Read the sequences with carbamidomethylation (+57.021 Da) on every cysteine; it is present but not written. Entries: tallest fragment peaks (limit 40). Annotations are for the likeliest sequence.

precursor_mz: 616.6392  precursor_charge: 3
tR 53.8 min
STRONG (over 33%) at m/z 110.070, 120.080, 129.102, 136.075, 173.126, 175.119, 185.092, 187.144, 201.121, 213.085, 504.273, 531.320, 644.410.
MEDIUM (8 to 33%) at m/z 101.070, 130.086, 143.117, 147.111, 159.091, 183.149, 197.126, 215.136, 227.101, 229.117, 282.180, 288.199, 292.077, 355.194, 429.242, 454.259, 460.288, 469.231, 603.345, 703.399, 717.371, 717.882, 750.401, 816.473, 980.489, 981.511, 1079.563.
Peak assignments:
m/z 175.12: y1 +R
m/z 460.29: y4 +ITA
m/z 531.32: y5 +A
m/z 644.41: y6 +L
m/z 292.08: b2 +MC
Proposed peptide: MCPGIVSCADILAITAR - 90%
Mods: only the fixed ones; Chemical formula: C77H134N22O24S3; Monoisotopic mass: 1846.9103 Da; Cleavages seen: 5 of 16; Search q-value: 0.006; Residues the ladder does not order: M1-C2, P3-I11, I14-A16

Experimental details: The biological source of the sample is Arabidopsis thaliana. Sample details: strain: Col-0; material: seedling nuclei; time: 15-day-old seedlings; medium: MS medium with 1% sucrose; extract: nuclear protein extract. The sample was digested using trypsin. Instrument = Q Exactive Plus.